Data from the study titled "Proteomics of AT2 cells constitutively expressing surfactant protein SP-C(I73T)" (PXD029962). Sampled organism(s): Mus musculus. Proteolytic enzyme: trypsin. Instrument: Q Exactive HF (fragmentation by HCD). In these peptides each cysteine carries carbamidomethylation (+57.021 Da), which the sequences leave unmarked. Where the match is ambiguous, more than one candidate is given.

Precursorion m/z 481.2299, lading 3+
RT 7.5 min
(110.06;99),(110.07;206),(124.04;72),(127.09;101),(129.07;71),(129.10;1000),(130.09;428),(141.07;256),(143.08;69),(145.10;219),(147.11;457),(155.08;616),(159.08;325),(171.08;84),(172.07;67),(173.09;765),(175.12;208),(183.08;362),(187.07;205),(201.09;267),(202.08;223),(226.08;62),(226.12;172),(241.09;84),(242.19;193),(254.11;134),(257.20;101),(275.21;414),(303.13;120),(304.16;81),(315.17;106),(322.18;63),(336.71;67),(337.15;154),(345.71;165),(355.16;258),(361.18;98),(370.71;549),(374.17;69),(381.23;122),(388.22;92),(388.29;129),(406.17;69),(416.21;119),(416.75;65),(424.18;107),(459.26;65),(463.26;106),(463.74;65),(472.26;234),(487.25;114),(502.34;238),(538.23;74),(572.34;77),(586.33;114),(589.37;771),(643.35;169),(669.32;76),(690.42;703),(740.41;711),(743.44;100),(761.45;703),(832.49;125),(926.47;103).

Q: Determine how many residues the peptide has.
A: Length: 15 residues.

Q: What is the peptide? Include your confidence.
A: GENGSAGEPGPKGER (confidence 99%)

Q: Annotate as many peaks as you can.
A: 175.12: y1, 304.16: y2, 361.18: y3, 586.33: y5, 643.35: y6, 322.18: y6(2+), 740.41: y7, 370.71: y7(2+), 926.47: y9, 463.74: y9(2+), 187.07: b2, 159.08: a2
Probably mixed in: EAATSNLKK, charge 2, m/z 481.27; its peaks: 147.11: y1, 201.09: b2, 275.21: y2, 388.29: y3, 502.34: y4, 589.37: y5, 690.42: y6, 761.45: y7, 832.49: y8